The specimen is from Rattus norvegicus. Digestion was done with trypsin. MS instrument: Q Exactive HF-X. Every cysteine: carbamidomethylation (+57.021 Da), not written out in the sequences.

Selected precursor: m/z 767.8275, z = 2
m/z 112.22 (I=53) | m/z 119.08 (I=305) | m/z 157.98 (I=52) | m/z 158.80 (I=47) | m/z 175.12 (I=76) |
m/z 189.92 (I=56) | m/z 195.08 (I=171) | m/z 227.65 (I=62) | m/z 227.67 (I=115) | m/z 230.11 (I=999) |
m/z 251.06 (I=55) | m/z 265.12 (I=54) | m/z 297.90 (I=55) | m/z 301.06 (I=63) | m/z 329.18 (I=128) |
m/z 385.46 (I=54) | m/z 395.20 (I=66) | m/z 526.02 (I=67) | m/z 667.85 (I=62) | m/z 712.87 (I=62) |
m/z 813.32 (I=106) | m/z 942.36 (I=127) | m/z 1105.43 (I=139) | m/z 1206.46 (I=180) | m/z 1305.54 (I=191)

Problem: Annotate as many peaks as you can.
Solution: 175.12 [y1+], 395.20 [y3+], 813.32 [y6+], 942.36 [y7+], 1105.43 [y8+], 1206.46 [y9+], 1305.54 [y10+], 230.11 [b2+], 329.18 [b3+], 265.12 [internal-TY]

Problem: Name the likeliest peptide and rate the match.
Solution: TQVTYECEEGYR - almost certain

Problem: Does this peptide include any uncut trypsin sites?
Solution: None present.

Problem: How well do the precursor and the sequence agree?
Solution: Computed m/z 767.8276, giving -0.1 ppm error.

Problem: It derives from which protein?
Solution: C4b-binding protein alpha chain (C4bpa, Q63514), residues 411 to 422.

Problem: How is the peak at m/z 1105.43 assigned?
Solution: The peak at m/z 1105.43 is y8+: the last 8 residues (YECEEGYR), charge 1+.